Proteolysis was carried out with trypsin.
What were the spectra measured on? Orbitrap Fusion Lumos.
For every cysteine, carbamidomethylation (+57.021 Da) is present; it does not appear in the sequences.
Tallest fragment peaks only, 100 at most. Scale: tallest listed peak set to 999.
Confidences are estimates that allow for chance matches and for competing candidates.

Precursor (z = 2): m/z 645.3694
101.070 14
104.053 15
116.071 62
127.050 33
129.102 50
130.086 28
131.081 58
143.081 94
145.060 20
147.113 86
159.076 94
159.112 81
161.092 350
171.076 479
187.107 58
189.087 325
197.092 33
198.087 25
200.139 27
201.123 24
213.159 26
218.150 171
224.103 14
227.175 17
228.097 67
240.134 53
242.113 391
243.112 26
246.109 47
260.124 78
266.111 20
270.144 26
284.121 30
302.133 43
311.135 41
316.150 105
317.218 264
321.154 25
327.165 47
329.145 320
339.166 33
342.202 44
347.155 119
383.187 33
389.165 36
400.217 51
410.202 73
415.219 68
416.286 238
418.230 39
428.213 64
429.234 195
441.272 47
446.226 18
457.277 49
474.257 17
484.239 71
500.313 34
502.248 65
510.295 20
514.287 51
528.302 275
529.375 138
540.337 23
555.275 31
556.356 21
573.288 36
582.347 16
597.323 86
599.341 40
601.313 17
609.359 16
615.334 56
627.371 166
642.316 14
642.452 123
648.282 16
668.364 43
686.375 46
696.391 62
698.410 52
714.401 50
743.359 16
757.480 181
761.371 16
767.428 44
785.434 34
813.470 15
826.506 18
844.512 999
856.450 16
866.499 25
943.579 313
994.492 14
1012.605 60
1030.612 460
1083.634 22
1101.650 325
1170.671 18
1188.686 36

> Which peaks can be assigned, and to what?
147.113: y1; 218.150: y2; 317.218: y3; 416.286: y4; 529.375: y5; 642.452: y6; 757.480: y7; 844.512: y8; 943.579: y9; 1030.612: y10; 1101.650: y11; 1188.686: y12; 189.087: b2; 260.124: b3; 347.155: b4; 446.226: b5; 648.282: b7; 761.371: b8; 129.102: y1-H2O; 130.086: y1-NH3; 200.139: y2-H2O; 201.123: y2-NH3; 826.506: y8-H2O; 1012.605: y10-H2O; 1083.634: y11-H2O; 1170.671: y12-H2O; 171.076: b2-H2O; 242.113: b3-H2O; 329.145: b4-H2O; 428.213: b5-H2O; 743.359: b8-H2O; 161.092: a2; 418.230: a5; 131.081: internal SA-CO; 159.076: internal SA; 159.112: internal SV-CO; 187.107: internal SV; 213.159: internal IV; 227.175: internal II; 228.097: internal SAS-H2O; 246.109: internal SAS; 302.133: internal VSD; 316.150: internal SDI; 342.202: internal DII; 389.165: internal SVSD; 415.219: internal VSDI; 429.234: internal SDII; 441.272: internal DIIV

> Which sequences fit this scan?
TSASVSDIIVVAK (99%)

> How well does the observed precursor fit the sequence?
The calculated m/z equals 645.3692; accordingly, the error equals +0.3 ppm.

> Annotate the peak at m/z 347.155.
It is b4 at m/z 347.155: the first 4 residues (TSAS), charge 1+.

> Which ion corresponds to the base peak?
Assignment for m/z 844.512: y8, i.e. the last 8 residues (SDIIVVAK), charge 1+.